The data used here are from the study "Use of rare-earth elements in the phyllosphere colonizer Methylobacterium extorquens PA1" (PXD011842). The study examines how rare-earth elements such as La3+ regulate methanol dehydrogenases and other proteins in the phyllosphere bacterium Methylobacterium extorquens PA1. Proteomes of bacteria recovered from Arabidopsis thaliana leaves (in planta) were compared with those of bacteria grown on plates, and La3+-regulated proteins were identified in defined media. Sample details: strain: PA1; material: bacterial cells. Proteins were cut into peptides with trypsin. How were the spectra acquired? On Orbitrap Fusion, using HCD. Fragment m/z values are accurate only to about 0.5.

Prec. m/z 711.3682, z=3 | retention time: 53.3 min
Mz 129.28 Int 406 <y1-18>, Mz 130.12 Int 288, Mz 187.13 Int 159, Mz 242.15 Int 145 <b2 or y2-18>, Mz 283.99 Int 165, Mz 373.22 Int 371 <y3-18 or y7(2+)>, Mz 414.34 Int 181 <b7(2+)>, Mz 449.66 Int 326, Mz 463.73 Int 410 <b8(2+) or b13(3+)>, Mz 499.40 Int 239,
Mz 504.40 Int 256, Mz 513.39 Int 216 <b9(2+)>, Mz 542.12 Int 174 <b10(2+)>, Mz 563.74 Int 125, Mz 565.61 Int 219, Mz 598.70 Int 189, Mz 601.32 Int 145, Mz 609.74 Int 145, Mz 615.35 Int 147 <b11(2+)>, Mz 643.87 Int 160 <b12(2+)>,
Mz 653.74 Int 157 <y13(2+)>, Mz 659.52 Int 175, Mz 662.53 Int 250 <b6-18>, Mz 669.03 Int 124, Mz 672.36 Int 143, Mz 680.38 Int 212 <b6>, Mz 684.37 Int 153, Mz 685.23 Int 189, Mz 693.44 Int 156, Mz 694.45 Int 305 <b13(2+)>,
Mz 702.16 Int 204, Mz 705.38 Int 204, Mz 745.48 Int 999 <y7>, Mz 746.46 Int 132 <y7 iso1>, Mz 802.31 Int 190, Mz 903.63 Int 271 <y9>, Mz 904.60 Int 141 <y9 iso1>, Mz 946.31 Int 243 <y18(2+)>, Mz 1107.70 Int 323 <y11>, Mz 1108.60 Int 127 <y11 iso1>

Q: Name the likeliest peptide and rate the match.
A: LKDVSHM[+15.9949]VVGFGTPGEAMLK
Certainty: 99%